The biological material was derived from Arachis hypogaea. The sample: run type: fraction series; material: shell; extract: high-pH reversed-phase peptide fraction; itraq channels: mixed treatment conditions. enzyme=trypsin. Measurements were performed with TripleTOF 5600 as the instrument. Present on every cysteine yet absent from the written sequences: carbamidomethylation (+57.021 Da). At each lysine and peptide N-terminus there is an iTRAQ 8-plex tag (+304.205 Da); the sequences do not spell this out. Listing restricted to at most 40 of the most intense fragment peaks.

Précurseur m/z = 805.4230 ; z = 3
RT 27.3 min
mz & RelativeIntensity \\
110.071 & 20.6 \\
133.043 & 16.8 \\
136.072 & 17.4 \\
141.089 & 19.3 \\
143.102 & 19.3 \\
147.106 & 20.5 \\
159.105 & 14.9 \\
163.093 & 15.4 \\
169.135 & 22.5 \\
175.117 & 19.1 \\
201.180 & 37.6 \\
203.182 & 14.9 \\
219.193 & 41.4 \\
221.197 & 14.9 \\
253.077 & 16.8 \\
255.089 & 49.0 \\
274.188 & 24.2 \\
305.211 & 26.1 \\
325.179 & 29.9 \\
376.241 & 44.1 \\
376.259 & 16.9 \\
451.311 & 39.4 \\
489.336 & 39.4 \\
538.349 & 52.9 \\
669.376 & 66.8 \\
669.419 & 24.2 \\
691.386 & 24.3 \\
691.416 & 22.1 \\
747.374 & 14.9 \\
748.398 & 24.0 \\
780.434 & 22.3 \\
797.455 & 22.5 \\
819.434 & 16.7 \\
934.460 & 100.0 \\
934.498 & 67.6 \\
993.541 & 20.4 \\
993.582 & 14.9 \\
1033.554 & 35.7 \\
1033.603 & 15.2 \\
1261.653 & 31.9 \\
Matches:
1) AISDGADVIDCPVQMSK (confidence 99%)
Mods: only the fixed ones
Elemental formula: C88[13C]14H172N26[15N]2O34S2
Intensity explained: 37%
Bonds covered: 9 of 16
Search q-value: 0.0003
Precursor neutral mass: 2413.247 Da
Residues the ladder does not order: A1-I2, S3-D4, G5-D7, I9-D10, P12-V13, Q14-M15
Assigned peaks: 451.31 (y1), 538.35 (y2), 797.46 (y4), 993.58 (y6), 489.34 (b2), 691.39 (b4), 934.46 (b7), 1033.55 (b8), 1261.65 (b10), 780.43 (y4-NH3), 133.04 (C(cam) immonium), 305.21 (cleaved tag)